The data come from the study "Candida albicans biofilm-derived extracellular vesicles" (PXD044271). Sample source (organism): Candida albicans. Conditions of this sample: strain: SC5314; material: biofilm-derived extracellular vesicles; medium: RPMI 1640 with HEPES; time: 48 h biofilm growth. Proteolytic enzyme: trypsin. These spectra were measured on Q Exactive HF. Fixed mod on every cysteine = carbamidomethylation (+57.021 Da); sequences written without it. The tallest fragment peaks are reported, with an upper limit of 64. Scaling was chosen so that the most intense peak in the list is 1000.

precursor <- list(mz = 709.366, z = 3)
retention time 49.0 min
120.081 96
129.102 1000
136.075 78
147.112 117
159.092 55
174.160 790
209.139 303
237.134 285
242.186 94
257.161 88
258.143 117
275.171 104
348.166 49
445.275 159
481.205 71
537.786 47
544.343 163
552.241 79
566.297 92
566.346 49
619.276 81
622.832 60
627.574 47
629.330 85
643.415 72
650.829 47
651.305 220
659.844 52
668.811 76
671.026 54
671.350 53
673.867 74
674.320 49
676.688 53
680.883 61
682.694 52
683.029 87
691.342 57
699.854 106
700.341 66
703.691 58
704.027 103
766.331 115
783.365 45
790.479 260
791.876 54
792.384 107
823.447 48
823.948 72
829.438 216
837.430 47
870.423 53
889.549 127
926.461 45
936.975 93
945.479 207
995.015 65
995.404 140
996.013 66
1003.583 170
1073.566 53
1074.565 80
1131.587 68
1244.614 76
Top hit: HVEDAVDNDKNVFVVGIQK
Conf.: 0.99
Modified residues: none | Calculated monoisotopic mass: 2125.0804 Da | Intensity explained: 63% | Cleavages seen: 15 of 18 | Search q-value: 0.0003 | Observed mass: 2125.076 Da | Order not shown by the fragments: E3-D4, N8-D9, G16-I17
Fragment annotation: 147.11: y1; 275.17: y2; 445.28: y4; 544.34: y5; 643.42: y6; 790.48: y7; 889.55: y8; 1003.58: y9; 566.35: y10++; 680.88: y12++; 823.45: y15++; 945.48: y17++; 995.02: y18++; 237.13: b2; 481.21: b4; 552.24: b5; 651.31: b6; 766.33: b7; 995.40: b9; 619.28: b11++; 668.81: b12++; 791.88: b14++; 926.46: b17++; 129.10: y1-H2O; 257.16: y2-H2O; 258.14: y2-NH3; 936.98: y17-NH3++; 348.17: b3-H2O; 783.37: b14-NH3++; 209.14: a2; 703.69: prec-NH3+++; 120.08: immonium F; 704.03: prec-NH3+++ 13C; 823.95: y15++ 13C